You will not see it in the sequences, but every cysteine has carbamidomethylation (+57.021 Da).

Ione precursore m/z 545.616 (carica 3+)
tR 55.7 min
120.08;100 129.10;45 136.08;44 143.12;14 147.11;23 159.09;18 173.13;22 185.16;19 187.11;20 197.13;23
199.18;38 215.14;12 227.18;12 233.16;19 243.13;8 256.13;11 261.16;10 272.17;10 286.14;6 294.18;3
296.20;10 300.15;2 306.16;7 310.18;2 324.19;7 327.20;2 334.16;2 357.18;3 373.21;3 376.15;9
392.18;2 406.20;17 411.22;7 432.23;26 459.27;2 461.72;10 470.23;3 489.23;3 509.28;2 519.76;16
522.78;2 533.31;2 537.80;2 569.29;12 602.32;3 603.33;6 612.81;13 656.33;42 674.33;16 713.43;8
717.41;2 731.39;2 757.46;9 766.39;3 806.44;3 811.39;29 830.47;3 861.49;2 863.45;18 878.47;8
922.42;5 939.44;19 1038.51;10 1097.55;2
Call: (pyro)-QLVSSVVQHELCPR (0.99)
Modified residues: cyclisation to pyroglutamate on the N-terminus
Assignments: 197.13 (a2); 272.17 (y2); 296.20 (a3); 324.19 (b3); 327.20 (internal VVQ); 373.21 (internal VSSV); 406.20 (y6^2); 411.22 (b4); 461.72 (y7-NH3^2); 470.23 (y7^2); 519.76 (y8^2); 569.29 (y9^2); 602.32 (b11^2); 612.81 (y10^2); 656.33 (y11^2); 674.33 (y5); 806.44 (b8-H2O); 811.39 (y6); 922.42 (y7-NH3); 939.44 (y7); 1038.51 (y8)

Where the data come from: Digestion was done with trypsin. The instrument in this experiment was Q Exactive HF.